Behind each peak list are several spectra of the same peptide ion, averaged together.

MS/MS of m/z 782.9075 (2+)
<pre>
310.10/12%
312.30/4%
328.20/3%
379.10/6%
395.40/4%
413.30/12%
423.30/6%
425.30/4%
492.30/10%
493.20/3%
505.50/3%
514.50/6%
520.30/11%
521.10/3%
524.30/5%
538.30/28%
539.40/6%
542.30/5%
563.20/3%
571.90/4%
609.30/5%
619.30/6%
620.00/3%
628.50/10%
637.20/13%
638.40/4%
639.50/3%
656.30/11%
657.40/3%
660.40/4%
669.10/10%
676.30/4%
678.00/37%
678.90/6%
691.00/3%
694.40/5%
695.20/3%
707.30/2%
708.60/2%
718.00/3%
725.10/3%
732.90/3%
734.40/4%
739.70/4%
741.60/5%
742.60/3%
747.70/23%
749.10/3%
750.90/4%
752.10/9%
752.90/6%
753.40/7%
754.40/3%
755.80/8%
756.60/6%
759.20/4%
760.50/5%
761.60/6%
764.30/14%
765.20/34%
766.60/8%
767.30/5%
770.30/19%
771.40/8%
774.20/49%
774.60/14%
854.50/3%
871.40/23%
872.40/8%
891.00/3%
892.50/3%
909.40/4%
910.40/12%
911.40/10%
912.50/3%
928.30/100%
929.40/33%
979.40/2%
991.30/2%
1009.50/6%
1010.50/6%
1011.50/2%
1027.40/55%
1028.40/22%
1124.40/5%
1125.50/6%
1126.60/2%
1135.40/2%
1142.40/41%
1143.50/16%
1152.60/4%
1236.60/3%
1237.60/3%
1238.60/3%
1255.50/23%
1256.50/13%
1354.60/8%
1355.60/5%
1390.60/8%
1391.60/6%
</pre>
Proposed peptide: PIVLDVGTNNETHR, 99%
Mods: none
Elemental formula: C66H109N21O23
Calculated monoisotopic mass: 1563.8005 Da
Intensity explained: 69%
Bonds covered: 11 of 13
Annotation: {"y3": 413.30, "y4": 542.30, "y5": 656.30, "y6": 770.30, "y7": 871.40, "y8": 928.30, "y9": 1027.40, "y10": 1142.40, "y11": 1255.50, "y11^2": 628.50, "y12": 1354.60, "y12^2": 678.00, "b3": 310.10, "b4": 423.30, "b5": 538.30, "b6": 637.20, "b7": 694.40, "b9": 909.40, "b11": 1152.60, "b13": 1390.60, "y8-H2O": 910.40, "y10-H2O": 1124.40, "y10-NH3": 1125.50, "y11-H2O": 1237.60, "b5-H2O": 520.30, "b6-H2O": 619.30, "b7-H2O": 676.30, "b11-NH3": 1135.40, "b12-NH3": 1236.60, "a6": 609.30, "precursor-H2O^2": 774.20, "precursor-NH3^2": 774.60, "b5 isotope": 539.40, "y5 isotope": 657.40, "y6 isotope": 771.40, "y7 isotope": 872.40, "y8 isotope": 929.40, "y9 isotope": 1028.40, "y10-NH3 isotope": 1126.60, "y10 isotope": 1143.50, "y11-H2O isotope": 1238.60, "y11 isotope": 1256.50, "y12 isotope": 1355.60, "b13 isotope": 1391.60}

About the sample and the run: Source species: Schizosaccharomyces pombe. Fragmentation type: CID. Fragments were measured at unit resolution, so match them within 0.5 m/z.